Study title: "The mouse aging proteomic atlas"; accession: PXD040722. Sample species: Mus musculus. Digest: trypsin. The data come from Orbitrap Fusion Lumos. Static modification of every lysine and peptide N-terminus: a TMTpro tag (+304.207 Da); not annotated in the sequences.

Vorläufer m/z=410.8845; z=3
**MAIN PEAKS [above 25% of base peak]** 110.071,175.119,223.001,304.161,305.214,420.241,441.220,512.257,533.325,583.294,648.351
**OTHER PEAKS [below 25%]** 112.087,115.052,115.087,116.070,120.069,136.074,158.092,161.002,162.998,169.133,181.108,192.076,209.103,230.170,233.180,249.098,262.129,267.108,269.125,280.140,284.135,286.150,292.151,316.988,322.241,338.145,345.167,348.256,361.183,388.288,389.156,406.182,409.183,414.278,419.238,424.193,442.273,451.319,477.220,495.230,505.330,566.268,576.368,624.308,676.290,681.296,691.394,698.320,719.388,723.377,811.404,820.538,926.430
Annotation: 110.071 [imm H], 112.087 [imm R-NH3], 158.092 [y1-NH3], 175.119 [y1], 181.108 [int AH-CO], 209.103 [int AH], 249.098 [int HE-H2O], 267.108 [int HE], 280.140 [int AAH], 286.150 [y2-H2O], 292.151 [y5++], 304.161 [y2], 305.214 [whole tag], 338.145 [int AHE], 409.183 [int AAHE], 420.241 [b1], 424.193 [y3-NH3], 441.220 [y3], 495.230 [y4-NH3], 505.330 [a2], 512.257 [y4], 533.325 [b2], 566.268 [y5-NH3], 583.294 [y5], 648.351 [b3], 681.296 [y6-NH3], 691.394 [a4], 698.320 [y6], 719.388 [b4], 811.404 [y7]
Top hit: DLDAAHER
Reliability: 0.99
Other contenders: n/a
Modified residues: only the fixed ones
Monoisotopic mass: 1229.6325 Da
Mass error: -0.7 ppm
Intensity explained: 75%
Backbone bonds with an ion: 7 of 7
Source protein: Synemin (Synm, Q70IV5)
Residues: 143-150
Species: Mus musculus
Measured neutral mass: 1229.632 Da
Order not shown by the fragments: none